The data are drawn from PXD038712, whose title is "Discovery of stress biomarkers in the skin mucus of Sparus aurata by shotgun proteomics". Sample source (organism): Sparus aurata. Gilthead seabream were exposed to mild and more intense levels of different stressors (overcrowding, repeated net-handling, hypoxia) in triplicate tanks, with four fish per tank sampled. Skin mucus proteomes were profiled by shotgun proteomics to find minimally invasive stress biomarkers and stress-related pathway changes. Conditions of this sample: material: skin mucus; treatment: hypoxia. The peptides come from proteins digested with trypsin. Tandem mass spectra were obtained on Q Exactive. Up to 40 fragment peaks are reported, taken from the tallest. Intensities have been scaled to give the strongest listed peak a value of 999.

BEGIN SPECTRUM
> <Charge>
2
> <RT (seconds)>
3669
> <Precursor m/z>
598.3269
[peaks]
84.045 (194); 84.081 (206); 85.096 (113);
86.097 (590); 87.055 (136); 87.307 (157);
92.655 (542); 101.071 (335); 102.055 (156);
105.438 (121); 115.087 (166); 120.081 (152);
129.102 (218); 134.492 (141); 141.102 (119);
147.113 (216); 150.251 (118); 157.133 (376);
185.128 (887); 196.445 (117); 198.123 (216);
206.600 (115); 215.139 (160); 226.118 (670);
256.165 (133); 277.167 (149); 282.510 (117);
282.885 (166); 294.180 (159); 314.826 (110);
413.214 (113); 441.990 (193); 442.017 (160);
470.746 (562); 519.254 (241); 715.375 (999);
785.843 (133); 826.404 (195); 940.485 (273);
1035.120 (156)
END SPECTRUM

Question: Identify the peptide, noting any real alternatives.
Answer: LAAPQPVEGWK (99%)

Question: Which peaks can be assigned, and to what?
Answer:
y1	147.113
y4	519.254
y6	715.375
y8	940.485
y8 2+	470.746
b2	185.128
b3	256.165
y1-H2O	129.102
y7-NH3	826.404
y7-H2O 2+	413.214
a2	157.133
int(PQ-CO)	198.123
int(PQ)	226.118
imm(E-H2O)	84.045
imm(K-NH3)	84.081
imm(L/I)	86.097
imm(Q)	101.071
imm(E)	102.055

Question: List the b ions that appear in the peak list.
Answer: b2 and b3.

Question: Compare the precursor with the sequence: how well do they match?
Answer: m/z (calc) = 598.3271; error = -0.4 ppm.

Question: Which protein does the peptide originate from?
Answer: Carboxylesterase type B domain-containing protein (A0A671U713), residues 486 to 496; the same sequence is also encoded elsewhere (other genes: 15).

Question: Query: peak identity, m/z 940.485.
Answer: m/z 940.485 is y8: the last 8 residues (PQPVEGWK), charge 1+.